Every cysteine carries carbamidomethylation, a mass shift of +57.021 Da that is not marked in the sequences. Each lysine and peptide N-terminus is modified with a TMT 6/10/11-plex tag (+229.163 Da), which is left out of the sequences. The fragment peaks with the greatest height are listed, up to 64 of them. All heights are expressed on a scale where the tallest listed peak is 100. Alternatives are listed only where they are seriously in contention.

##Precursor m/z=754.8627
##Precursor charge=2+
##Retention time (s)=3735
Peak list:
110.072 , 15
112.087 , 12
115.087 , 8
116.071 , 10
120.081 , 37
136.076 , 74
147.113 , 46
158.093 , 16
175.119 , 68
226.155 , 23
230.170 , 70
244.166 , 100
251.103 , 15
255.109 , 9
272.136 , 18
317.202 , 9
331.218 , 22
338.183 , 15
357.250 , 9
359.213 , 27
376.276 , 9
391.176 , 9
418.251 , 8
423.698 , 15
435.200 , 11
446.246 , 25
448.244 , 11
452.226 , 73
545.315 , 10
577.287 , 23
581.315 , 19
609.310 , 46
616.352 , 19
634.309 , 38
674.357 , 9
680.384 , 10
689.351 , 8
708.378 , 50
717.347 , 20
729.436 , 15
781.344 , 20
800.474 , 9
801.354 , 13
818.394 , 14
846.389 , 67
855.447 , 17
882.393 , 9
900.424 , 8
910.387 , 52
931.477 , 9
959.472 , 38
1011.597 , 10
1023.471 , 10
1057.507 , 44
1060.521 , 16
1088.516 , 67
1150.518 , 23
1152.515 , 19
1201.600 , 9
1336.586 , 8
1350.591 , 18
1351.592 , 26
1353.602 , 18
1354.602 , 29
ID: ESYVFSDYNR - near certain, 99%
Elemental formula: C65[13C]4H98N15[15N]O22
Precursor mass error: -2.5 ppm
Explained intensity: 44%
Bond coverage: 7 of 9
Precursor neutral mass: 1507.711 Da
Order taken from the database: S6-D7, Y8-N9
Ion assignments:
136.08 imm(Y)
452.23 y3
230.17 cleaved tag
175.12 y1
708.38 b4
609.31 b3
1057.51 b7
120.08 imm(F)
359.21 b1
446.25 b2
1150.52 y9
331.22 a1
581.32 a3
272.14 y2-NH3
855.45 b5
158.09 y1-NH3
801.35 y6
112.09 imm(R-NH3)
435.20 y3-NH3
680.38 a4
900.42 y7
418.25 a2

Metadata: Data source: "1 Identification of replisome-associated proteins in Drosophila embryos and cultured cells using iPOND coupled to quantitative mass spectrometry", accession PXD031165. The biological source of the sample is Drosophila melanogaster. Proteins were subjected to digestion with trypsin. The fragments were produced by HCD.